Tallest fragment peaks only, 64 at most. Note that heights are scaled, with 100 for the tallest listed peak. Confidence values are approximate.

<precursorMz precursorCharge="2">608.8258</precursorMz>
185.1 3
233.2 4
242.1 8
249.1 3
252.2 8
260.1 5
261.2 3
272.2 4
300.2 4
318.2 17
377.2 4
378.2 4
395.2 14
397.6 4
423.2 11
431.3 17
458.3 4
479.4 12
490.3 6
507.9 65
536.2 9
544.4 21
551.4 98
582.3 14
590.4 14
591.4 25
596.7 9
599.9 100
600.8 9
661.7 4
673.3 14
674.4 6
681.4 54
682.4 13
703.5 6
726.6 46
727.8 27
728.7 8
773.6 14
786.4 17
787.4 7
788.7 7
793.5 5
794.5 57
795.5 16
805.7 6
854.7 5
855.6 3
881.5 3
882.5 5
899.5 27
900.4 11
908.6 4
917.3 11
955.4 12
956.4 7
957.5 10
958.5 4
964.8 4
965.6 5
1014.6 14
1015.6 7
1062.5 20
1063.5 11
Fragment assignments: y2 at 318.2; y3 at 431.3; y4 at 544.4; y5 at 681.4; y6 at 794.5; y7 at 957.5; y7²⁺ at 479.4; y8 at 1014.6; y8²⁺ at 507.9; y9²⁺ at 551.4; b3 at 260.1; b4 at 423.2; b5 at 536.2; b6 at 673.3; b7 at 786.4; b8 at 899.5; b9 at 1062.5; y2-H2O at 300.2; b2-H2O at 185.1; b3-H2O at 242.1; b8-H2O at 881.5; b8-NH3 at 882.5; a4 at 395.2; precursor-H2O²⁺ at 599.9; b6 M+1 at 674.4; y5 M+1 at 682.4; b7 M+1 at 787.4; y6 M+1 at 795.5; b8 M+1 at 900.4; y7 M+1 at 958.5; y8 M+1 at 1015.6; b9 M+1 at 1063.5
Match: DSGYLHLLYK[+8.0142] [confident, 99%]
Elemental formula: C51[13C]6H85N11[15N]2O16; Mass error: -0.7 ppm; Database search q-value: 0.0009; Source protein: Nuclear pore complex protein Nup214 (NUP214, P35658); Protein positions: 791-800; Organism: Homo sapiens

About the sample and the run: The biological source of the sample is Homo sapiens. Sample details: strain: 293T; material: cell lysate; extract: streptavidin affinity purification. Protein digestion was performed with trypsin. The instrument was LTQ Orbitrap Velos. Fragment masses are of low resolution, good to about 0.5 m/z.